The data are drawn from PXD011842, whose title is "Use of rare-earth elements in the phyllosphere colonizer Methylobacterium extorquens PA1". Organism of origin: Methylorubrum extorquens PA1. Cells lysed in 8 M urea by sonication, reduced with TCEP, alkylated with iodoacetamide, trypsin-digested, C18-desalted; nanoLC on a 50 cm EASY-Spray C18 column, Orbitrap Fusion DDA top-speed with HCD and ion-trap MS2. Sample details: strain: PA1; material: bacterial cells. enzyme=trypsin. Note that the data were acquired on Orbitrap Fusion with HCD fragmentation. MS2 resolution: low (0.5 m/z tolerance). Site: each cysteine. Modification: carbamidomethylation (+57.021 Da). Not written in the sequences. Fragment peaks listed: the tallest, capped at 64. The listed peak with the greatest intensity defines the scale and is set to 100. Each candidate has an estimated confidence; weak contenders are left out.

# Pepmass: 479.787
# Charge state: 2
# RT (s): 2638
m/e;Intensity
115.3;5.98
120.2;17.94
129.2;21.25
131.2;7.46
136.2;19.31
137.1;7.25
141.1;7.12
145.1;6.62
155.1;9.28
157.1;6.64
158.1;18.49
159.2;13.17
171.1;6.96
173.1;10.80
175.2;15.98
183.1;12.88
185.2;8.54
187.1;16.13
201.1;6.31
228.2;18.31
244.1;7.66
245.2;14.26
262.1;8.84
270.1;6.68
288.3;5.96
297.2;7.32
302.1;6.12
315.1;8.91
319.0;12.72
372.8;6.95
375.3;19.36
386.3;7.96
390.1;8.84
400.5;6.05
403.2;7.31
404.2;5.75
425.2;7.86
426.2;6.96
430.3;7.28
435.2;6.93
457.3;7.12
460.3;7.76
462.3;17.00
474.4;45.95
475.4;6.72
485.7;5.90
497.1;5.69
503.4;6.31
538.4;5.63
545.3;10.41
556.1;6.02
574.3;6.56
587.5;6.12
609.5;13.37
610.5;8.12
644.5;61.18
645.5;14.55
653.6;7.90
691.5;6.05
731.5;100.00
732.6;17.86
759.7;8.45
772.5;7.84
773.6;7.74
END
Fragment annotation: 175.2: y1 +R, 262.1: y2 +S, 375.3: y3 +L, 474.4: y4 +V, 587.5: y5 +I, 644.5: y6 +G, 731.5: y7 +S, 129.2: b2 +AG, 228.2: b3 +V, 315.1: b4 +S, 158.1: y1-NH3, 244.1: y2-H2O, 245.2: y2-NH3, 297.2: b4-H2O, 475.4: y4 13C, 645.5: y6 13C, 732.6: y7 13C
Peptide matches:
* AGVSGIVLSR | 0.99
Chemical formula: C41H75N13O13
Calculated mass: 957.5607 Da
Share of listed intensity explained: 49%
Cleavages seen: 8 of 9
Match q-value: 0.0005
Observed mass: 957.559 Da
Residues the ladder does not order: A1-G2